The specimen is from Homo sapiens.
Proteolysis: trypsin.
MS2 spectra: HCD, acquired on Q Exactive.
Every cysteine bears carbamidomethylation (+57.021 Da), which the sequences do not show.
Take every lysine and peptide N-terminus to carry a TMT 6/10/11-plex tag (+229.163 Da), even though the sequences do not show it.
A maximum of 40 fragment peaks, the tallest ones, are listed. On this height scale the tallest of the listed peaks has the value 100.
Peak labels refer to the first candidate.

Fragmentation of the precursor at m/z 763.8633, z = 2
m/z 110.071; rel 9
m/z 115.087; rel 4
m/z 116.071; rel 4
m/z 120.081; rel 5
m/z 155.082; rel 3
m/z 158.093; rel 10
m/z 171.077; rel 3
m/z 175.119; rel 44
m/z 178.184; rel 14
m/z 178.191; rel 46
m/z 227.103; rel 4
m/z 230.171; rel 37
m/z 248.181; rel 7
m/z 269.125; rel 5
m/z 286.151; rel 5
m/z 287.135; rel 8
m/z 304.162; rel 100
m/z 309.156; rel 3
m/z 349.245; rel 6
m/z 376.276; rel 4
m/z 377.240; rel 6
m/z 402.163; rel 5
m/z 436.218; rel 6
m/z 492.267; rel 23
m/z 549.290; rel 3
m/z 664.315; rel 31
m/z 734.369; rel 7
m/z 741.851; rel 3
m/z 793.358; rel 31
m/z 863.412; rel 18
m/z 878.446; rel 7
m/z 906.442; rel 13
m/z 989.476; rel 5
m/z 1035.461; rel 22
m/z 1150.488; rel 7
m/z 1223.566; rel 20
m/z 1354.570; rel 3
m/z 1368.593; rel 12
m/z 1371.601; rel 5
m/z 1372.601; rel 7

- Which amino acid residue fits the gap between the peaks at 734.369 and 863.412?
  They sit 129.043 apart, and that matches glutamate (E) (residue mass 129.043).

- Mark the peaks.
  y1 175.119, y2 304.162, y6 734.369, y7 863.412, y9 1035.461, y10 1150.488, b1 377.240, b2 492.267, b3 549.290, b4 664.315, b5 793.358, b6 906.442, b9 1223.566, y1-NH3 158.093, y2-H2O 286.151, y2-NH3 287.135, y3-NH3 402.163, b7-H2O 989.476, a1 349.245, a6 878.446, imm(F) 120.081, tag ion 230.171

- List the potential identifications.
  FDGDELTTDER 0.99

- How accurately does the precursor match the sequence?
  The m/z calculates to 763.8622, so the error is +1.4 ppm.

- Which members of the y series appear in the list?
  y1, y2, y6, y7, y9 and y10.

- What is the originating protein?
  Zinc finger ZZ-type and EF-hand domain-containing protein 1 (ZZEF1, O43149), residues 2503 to 2513.